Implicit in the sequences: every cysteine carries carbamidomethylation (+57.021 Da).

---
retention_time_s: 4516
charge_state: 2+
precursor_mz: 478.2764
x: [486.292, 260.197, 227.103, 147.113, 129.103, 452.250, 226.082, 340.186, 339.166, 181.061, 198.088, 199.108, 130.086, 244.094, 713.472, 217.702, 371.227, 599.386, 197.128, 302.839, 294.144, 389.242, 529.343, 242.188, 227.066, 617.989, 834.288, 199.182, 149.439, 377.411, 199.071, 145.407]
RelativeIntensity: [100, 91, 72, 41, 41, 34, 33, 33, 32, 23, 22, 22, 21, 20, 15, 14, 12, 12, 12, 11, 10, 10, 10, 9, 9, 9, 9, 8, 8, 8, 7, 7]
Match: QDLLPELK
How sure: firm, 99%
Calculated mass: 954.5386 Da; Precursor error: -0.4 ppm; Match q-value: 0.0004; Species: Proteus mirabilis; Precursor neutral mass: 954.538 Da; Order not fixed by the main ion series: Q1-D2
Explained peaks:
| m/z | ion |
|---|---|
| 129.103 | y1-H2O |
| 130.086 | y1-NH3 |
| 147.113 | y1 |
| 199.108 | int(PE-CO) |
| 226.082 | b2-H2O |
| 227.066 | b2-NH3 |
| 227.103 | int(PE) |
| 242.188 | y2-H2O |
| 244.094 | b2 |
| 260.197 | y2 |
| 339.166 | b3-H2O |
| 340.186 | int(LPE) |
| 371.227 | y3-H2O |
| 389.242 | y3 |
| 452.250 | b4-H2O |
| 486.292 | y4 |

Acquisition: The study covers Candida albicans and Proteus mirabilis HI4320. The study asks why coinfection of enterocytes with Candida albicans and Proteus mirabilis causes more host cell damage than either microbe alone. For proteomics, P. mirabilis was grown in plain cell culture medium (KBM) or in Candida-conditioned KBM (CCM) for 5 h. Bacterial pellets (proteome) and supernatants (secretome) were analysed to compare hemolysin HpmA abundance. Sample details: strain: HI4320; medium: KBM cell culture medium; treatment: none (unconditioned medium); time: 5 h. Protein digestion was performed with trypsin. Mass spectrometer: Q Exactive HF.